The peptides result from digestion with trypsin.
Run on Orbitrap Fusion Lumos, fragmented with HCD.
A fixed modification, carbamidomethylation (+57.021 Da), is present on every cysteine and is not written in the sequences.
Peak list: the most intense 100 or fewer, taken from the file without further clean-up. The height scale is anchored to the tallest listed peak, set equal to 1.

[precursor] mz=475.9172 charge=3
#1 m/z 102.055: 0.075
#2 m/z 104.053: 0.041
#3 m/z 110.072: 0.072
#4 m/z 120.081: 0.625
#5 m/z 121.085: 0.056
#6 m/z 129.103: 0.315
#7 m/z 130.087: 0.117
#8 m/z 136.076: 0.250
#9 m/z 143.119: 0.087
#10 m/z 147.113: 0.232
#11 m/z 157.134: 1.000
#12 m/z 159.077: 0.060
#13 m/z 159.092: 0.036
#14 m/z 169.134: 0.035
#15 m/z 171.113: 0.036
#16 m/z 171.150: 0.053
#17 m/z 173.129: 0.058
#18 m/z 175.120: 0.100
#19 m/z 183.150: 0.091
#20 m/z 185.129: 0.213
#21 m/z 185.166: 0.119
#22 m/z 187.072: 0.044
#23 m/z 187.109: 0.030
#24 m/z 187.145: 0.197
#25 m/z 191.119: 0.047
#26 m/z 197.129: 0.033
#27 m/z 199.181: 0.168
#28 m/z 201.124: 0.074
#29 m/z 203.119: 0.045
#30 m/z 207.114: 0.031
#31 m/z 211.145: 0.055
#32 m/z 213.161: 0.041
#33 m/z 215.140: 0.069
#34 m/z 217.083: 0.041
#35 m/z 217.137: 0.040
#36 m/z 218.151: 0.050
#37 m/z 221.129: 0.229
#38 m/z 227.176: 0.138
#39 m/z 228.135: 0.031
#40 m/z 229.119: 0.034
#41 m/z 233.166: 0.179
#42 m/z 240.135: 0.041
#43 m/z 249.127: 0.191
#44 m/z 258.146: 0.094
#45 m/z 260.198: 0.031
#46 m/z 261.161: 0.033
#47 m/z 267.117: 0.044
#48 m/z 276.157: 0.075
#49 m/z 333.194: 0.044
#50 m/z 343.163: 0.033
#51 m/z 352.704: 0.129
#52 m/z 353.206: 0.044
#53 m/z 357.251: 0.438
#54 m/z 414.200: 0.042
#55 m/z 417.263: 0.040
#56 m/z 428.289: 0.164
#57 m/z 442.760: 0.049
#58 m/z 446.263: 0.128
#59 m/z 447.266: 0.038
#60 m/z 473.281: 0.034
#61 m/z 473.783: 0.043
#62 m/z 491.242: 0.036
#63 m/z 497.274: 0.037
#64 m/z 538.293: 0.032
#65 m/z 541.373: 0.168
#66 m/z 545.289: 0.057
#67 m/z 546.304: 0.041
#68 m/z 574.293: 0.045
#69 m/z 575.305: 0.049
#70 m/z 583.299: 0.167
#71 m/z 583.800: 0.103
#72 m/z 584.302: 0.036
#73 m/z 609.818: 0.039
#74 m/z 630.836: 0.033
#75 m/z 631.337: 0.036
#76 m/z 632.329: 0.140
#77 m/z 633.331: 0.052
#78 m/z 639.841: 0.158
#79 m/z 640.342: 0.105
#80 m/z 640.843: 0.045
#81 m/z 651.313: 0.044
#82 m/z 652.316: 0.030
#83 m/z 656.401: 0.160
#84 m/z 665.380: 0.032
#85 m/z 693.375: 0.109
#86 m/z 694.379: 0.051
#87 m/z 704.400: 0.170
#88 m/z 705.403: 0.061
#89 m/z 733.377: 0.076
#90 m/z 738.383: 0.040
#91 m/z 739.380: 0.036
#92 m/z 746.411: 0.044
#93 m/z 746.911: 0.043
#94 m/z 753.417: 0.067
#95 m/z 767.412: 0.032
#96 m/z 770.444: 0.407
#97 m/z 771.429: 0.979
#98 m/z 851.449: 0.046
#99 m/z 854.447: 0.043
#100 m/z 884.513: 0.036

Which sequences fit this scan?
FIRFETGEGLEK (99%)

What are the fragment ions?
y1 = 147.113, y2 = 276.157, y4 = 446.263, y5 = 575.305, y6 = 632.329, y7 = 733.377, y10++ = 583.299, y11++ = 639.841, b2 = 261.161, b3 = 417.263, b5 = 693.375, b7 = 851.449, y1-H2O = 129.103, y1-NH3 = 130.087, y2-H2O = 258.146, y10-H2O++ = 574.293, y11-H2O++ = 630.836, a2 = 233.166, a5 = 665.380, internal-IRFE = 546.304, imm(E) = 102.055, imm(F) = 120.081, imm(F) isotope = 121.085, y4 isotope = 447.266, y10++ isotope = 583.800, y10++ 2nd isotope = 584.302, y11-H2O++ isotope = 631.337, y6 isotope = 633.331, y11++ isotope = 640.342, y11++ 2nd isotope = 640.843, b5 isotope = 694.379